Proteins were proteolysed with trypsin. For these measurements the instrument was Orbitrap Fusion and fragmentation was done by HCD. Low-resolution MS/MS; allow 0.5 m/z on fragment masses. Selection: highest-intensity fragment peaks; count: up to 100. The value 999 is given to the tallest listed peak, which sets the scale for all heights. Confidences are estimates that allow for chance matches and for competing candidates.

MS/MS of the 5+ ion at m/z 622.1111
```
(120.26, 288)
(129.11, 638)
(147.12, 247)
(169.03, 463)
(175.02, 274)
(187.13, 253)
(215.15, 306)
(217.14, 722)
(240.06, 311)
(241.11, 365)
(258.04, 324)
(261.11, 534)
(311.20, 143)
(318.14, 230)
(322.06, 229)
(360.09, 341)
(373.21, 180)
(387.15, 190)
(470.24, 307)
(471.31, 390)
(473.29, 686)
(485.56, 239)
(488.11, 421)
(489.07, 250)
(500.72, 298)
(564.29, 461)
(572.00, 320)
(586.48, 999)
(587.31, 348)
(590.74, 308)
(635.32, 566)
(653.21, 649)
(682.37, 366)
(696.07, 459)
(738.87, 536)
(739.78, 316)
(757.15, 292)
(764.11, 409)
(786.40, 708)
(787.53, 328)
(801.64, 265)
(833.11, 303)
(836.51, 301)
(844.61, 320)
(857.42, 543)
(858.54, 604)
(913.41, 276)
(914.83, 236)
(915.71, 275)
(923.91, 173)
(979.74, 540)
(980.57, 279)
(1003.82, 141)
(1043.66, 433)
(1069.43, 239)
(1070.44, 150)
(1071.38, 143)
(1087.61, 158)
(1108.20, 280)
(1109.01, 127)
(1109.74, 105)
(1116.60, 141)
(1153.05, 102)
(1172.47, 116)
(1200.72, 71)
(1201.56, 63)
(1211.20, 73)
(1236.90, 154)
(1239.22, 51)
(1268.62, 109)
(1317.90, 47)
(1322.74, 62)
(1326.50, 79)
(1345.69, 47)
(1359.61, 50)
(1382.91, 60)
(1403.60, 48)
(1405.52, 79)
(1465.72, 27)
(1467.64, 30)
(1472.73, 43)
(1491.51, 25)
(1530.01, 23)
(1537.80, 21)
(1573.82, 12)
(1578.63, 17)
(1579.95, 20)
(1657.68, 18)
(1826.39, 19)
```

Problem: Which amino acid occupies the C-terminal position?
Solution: Lysine [K].

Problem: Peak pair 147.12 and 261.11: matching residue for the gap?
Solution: The spacing of 113.99 matches asparagine (N), whose residue mass is 114.04.

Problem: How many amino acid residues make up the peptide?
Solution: Its length is 25 residues.

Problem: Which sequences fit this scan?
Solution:
1. LMQLQHEKAELEQHLEQEQEFQVNK | 99%

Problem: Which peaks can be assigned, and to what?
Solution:
- 147.12: y1
- 261.11: y2
- 360.09: y3
- 488.11: y4
- 635.32: y5
- 318.14: y5^2
- 764.11: y6
- 373.21: b3
- 187.13: b3^2
- 1578.63: b13
- 858.54: b14^2
- 914.83: b15^2
- 979.74: b16^2
- 1043.66: b17^2
- 1108.20: b18^2
- 1172.47: b19^2
- 1236.90: b20^2
- 129.11: y1-H2O
- 470.24: y4-H2O
- 217.14: a2
- 120.26: imm F